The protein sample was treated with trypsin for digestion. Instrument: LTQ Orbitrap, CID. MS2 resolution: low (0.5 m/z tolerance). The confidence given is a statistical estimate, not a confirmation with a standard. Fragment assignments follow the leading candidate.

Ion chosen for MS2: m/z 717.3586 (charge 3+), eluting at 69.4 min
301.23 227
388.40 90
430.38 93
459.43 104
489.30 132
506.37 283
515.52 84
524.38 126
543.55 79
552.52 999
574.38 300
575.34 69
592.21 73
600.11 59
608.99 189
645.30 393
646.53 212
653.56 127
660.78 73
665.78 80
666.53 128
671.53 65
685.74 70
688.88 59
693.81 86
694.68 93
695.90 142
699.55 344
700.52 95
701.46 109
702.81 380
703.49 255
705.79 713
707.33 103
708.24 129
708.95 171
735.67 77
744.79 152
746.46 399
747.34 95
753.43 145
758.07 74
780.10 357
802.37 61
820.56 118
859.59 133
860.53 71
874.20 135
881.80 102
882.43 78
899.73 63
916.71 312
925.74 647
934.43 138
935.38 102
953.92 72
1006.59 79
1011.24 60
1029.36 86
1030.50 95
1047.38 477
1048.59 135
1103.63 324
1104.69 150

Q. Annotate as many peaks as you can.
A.
301.23	y3
388.40	y4
430.38	y9²⁺
459.43	y5
515.52	b10-H2O²⁺
524.38	b10²⁺
543.55	y11-H2O²⁺
552.52	y11²⁺
574.38	y6
592.21	b6
608.99	y12²⁺
645.30	y7
665.78	y13²⁺
702.81	b13²⁺
707.33	b7
746.46	y8
747.34	y8+i
753.43	b14²⁺
780.10	y15²⁺
802.37	b8-H2O
820.56	b8
859.59	y9
860.53	y9+i
874.20	y17²⁺
916.71	b18-H2O²⁺
925.74	b18²⁺
934.43	b9
935.38	b9+i
953.92	b19²⁺
1006.59	y10
1047.38	b10
1103.63	y11
1104.69	y11+i

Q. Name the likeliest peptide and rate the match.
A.
1) SSTQSTDINLPFITADASGPK (confidence 0.99)

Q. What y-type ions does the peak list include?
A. y3, y4, y5, y6, y7, y8, y9, y10, y11, y12, y13, y15 and y17.

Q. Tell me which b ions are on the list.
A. b6, b7, b8, b9, b10, b13, b14, b18 and b19.

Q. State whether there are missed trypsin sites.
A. Zero.